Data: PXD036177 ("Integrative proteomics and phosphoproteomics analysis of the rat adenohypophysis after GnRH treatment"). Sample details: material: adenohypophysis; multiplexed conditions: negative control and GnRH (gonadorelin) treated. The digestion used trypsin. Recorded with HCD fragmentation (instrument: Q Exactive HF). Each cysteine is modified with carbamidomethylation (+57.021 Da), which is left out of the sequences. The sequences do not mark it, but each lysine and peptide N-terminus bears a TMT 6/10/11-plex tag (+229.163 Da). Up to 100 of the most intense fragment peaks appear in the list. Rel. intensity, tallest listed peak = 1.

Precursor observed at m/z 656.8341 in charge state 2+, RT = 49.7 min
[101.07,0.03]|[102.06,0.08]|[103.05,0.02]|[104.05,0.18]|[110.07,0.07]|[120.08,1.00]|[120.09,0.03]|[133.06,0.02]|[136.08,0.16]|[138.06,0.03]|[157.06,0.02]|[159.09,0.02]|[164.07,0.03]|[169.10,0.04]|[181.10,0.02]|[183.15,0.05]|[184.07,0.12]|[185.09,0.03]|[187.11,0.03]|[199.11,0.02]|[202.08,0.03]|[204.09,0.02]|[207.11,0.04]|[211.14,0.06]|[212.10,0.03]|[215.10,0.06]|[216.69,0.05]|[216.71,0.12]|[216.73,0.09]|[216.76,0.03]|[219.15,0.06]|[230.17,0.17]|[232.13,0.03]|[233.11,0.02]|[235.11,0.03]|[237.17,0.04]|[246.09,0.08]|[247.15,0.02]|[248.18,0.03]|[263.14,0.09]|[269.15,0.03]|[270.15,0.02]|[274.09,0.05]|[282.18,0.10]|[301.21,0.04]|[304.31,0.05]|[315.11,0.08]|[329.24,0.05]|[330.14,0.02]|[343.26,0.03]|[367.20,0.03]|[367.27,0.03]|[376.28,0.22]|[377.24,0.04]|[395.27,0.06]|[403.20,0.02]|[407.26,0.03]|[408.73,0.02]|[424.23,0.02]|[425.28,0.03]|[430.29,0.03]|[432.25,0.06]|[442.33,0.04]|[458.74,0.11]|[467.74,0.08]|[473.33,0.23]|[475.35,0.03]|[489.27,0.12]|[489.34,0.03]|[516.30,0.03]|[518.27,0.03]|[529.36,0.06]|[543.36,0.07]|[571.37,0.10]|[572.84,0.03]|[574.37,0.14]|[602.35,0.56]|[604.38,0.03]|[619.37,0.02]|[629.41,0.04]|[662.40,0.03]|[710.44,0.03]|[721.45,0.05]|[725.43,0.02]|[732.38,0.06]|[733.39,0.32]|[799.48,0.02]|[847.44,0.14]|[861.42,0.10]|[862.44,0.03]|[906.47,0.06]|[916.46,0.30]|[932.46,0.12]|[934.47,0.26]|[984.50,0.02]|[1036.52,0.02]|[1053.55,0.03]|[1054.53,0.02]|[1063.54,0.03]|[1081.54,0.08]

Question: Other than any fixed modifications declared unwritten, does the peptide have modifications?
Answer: None to report.

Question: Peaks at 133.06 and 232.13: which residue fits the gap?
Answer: Here the gap is 99.07, a match for valine (V) with its residue mass of 99.07.

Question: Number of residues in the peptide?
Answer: Residues: 10.

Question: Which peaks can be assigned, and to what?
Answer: [(133.06, "y1+"), (232.13, "y2+"), (301.21, "b1+"), (432.25, "b2+"), (489.27, "b3+"), (602.35, "b4+"), (733.39, "b5+"), (847.44, "b6+"), (934.47, "b7+"), (1081.54, "b8+"), (215.10, "y2-NH3+"), (916.46, "b7-H2O+"), (1063.54, "b8-H2O+"), (906.47, "a7+"), (1053.55, "a8+"), (184.07, "int NS-H2O"), (202.08, "int NS"), (207.11, "int SF-CO"), (219.15, "int FV-CO"), (235.11, "int SF"), (246.09, "int MN"), (247.15, "int FV"), (104.05, "Imm-M"), (120.08, "Imm-F"), (230.17, "cleaved tag")]

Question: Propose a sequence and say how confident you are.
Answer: AMGIMNSFVN
Reliability: confident

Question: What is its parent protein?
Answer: Histone H2B type 1 (Q00715), residues 59 to 68 (shared; other genes: 16).

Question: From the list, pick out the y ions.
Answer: y1 and y2.